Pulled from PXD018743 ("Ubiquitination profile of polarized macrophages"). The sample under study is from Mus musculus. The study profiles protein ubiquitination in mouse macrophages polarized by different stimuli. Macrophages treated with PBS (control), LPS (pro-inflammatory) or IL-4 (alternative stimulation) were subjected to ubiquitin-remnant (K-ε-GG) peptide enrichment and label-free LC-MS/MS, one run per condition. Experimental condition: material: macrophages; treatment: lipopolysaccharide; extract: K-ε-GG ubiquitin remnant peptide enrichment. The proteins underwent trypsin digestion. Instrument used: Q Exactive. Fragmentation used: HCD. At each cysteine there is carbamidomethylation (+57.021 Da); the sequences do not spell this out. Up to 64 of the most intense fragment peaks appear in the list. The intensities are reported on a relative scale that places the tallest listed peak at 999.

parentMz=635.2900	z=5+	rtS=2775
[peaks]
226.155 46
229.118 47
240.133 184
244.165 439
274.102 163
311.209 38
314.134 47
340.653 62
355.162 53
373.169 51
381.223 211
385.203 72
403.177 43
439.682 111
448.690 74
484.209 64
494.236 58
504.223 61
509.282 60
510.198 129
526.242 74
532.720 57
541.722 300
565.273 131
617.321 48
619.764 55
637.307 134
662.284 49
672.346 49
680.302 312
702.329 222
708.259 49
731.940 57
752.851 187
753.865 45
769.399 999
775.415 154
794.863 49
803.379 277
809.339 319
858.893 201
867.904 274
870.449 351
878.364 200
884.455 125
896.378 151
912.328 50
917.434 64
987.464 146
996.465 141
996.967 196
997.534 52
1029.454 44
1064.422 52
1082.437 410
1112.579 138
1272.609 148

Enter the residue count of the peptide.
Number of residues: 28.

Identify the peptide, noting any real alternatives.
{"GLGHEADESADVGTVETTMCK[GG]TPYQHPK": "99%"}

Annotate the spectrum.
769.399 y6 | 244.165 y2 | 1082.437 b11 | 870.449 y7 | 809.339 b8 | 680.302 b7 | 541.722 b11 2+ | 803.379 y12 2+ | 867.904 y13 2+ | 702.329 y10 2+ | 381.223 y3 | 858.893 y13-H2O 2+ | 878.364 b9-H2O | 996.967 y16 2+ iso1 | 752.851 y11 2+ | 274.102 internal-SAD | 896.378 b9 | 1272.609 y9 | 987.464 y16-H2O 2+ | 996.465 y16 2+ | 1112.579 y8 | 565.273 b6 | 439.682 b9-H2O 2+ | 526.242 internal-PYQH | 448.690 b9 2+ | 385.203 y6 2+ | 484.209 b10 2+ | 917.434 y14 2+ | 340.653 b7 2+ | 504.223 internal-CK[GG]T | 509.282 y4 | 494.236 b5 | 532.720 b11-H2O 2+ | 619.764 b13 2+ | 1064.422 b11-H2O | 373.169 internal-SADV | 672.346 y5 | 662.284 b7-H2O | 794.863 y12-NH3 2+ | 229.118 internal-VE | 226.155 y2-H2O | 403.177 internal-CK[GG]